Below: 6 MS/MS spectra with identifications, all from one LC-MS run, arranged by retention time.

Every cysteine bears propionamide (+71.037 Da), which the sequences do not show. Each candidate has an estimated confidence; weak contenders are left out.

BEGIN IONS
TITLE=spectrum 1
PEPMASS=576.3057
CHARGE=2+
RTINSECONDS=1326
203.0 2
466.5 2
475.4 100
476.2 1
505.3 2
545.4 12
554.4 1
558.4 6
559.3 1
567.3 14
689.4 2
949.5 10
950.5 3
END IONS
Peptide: TTPYIAQTTR
Confidence: good, 90%
Could also be: none close
Peak labels:
b(2)	203.0
y(8)-H2O^2	466.5
y(8)^2	475.4
y(4)	505.3
precursor-H2O^2	567.3
y(8)	949.5
y(8) 13C	950.5

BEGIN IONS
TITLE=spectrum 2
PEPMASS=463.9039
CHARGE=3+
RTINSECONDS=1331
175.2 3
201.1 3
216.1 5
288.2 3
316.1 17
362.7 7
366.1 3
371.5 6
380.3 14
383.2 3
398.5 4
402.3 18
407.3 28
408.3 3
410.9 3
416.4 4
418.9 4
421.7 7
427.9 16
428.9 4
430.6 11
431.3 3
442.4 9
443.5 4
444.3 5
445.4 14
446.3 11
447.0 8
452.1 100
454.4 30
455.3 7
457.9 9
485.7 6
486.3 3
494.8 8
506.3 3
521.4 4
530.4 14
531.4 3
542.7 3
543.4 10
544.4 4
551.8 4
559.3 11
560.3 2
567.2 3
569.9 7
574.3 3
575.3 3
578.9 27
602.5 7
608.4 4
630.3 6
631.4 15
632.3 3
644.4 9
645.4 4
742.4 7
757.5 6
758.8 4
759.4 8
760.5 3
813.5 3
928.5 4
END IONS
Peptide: SKDIDAETQNLR
Confidence: firm, 99%
Could also be: none close
Peak labels:
y(1)	175.2
b(2)	216.1
y(2)	288.2
b(6)^2 or y(5)^2	316.1
b(7)^2	380.3
y(3)	402.3
y(7)-H2O^2	407.3
b(8)^2	430.6
b(4)	444.3
precursor-H2O^3	457.9
b(9)^2	494.8
y(4)	530.4
y(4) 13C	531.4
b(10)^2	551.8
b(5)	559.3
b(5) 13C	560.3
y(10)-H2O^2	578.9
b(11)^2	608.4
b(6)	630.3
y(5)	631.4
y(5) 13C	632.3
b(7)	759.4
y(8)-H2O	928.5

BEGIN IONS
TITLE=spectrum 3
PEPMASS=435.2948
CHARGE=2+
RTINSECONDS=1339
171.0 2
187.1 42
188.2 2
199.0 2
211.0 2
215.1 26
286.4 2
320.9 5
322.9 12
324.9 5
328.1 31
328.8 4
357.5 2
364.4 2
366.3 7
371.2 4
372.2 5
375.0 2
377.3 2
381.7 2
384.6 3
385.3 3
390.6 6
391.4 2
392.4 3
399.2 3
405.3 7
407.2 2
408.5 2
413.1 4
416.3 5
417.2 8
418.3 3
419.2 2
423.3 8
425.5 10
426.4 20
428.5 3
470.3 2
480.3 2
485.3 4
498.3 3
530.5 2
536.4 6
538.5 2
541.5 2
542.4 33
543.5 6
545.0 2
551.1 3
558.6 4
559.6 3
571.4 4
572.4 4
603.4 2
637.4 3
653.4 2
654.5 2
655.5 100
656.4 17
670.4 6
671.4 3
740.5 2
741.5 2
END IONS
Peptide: TILGIKPK
Confidence: firm, 98%
Could also be: none close
Peak labels:
a(2)	187.1
b(2)	215.1
b(3) or y(6)^2	328.1
y(3)	372.2
precursor-H2O^2	426.4
b(5)-H2O	480.3
y(4)	485.3
b(5)	498.3
y(5)	542.4
y(5) 13C	543.5
y(6)	655.5
y(6) 13C	656.4

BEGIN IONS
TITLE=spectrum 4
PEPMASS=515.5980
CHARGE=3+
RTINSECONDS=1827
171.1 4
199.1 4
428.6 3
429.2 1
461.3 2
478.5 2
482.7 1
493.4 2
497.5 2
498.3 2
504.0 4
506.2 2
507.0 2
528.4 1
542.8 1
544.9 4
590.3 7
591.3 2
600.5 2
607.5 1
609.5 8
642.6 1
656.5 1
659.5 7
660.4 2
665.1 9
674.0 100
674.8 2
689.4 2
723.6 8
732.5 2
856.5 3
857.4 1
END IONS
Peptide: VVEEAKEAVEEANK
Confidence: firm, 99%
Could also be: none close
Peak labels:
b(2)	199.1
b(9)^2	478.5
y(10)^2	544.9
y(5)	590.3
y(5) 13C	591.3
y(11)^2	609.5
y(12)-H2O^2	665.1
y(12)^2	674.0
y(13)^2	723.6
b(8)	856.5
b(8) 13C	857.4

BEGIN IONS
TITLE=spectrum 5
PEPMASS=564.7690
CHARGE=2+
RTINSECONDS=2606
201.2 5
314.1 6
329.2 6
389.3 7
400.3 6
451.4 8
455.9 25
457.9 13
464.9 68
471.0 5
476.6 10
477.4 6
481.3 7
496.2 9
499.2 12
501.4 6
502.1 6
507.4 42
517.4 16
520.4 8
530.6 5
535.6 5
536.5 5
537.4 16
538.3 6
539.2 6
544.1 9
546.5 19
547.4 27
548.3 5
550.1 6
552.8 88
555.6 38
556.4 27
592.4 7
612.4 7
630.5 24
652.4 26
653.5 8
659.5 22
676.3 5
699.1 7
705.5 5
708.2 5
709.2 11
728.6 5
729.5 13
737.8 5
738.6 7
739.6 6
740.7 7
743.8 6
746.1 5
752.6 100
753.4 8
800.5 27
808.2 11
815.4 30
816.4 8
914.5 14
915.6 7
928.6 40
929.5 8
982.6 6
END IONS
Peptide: VDVYDGFTGR
Confidence: good, 90%
Could also be: none close
Peak labels:
b(3)	314.1
y(8)^2	457.9
y(5)	537.4
y(5) 13C	538.3
precursor-H2O^2	555.6
b(5)	592.4
y(6)	652.4
y(6) 13C	653.5
y(7)	815.4
y(7) 13C	816.4
y(8)	914.5
y(8) 13C	915.6

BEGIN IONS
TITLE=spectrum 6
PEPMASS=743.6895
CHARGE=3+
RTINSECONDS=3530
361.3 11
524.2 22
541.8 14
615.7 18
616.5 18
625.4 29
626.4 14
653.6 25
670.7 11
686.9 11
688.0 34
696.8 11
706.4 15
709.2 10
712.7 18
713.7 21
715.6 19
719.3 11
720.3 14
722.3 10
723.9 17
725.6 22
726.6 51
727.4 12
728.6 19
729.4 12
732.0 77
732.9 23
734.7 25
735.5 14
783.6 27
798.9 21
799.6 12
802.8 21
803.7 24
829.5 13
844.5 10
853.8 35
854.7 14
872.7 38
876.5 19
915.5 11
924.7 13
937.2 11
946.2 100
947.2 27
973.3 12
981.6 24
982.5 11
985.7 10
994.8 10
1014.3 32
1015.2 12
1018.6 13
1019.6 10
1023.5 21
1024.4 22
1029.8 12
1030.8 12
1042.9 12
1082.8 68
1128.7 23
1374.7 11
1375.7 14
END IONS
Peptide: ALSGSEAM[Oxidation]IAATEGSVITDDFK
Confidence: good, 90%
Could also be: none close
Peak labels:
y(4)	524.2
y(5)	625.4
y(5) 13C	626.4
b(14)^2	653.6
b(15)-H2O^2	688.0
b(15)^2	696.8
b(17)^2	802.8
b(18)^2	853.8
b(9)	876.5
y(9)	981.6
y(9) 13C	982.5
b(11)	1018.6
b(11) 13C	1019.6
y(20)^2	1023.5

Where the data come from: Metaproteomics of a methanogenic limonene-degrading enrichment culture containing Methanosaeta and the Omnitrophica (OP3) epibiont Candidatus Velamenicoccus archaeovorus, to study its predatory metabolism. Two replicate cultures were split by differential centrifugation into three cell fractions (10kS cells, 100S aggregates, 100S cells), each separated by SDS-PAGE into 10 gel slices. The sample: run type: fraction series; organism: Methanosaeta and Candidatus Velamenicoccus archaeovorus (enrichment culture); material: cells; medium: methanogenic medium with limonene as carbon source; fraction: gel slice 02. Protein digestion was performed with trypsin. Acquisition details: instrument LTQ Orbitrap Velos, fragmentation CID. Fragment masses are of low resolution, good to about 0.5 m/z.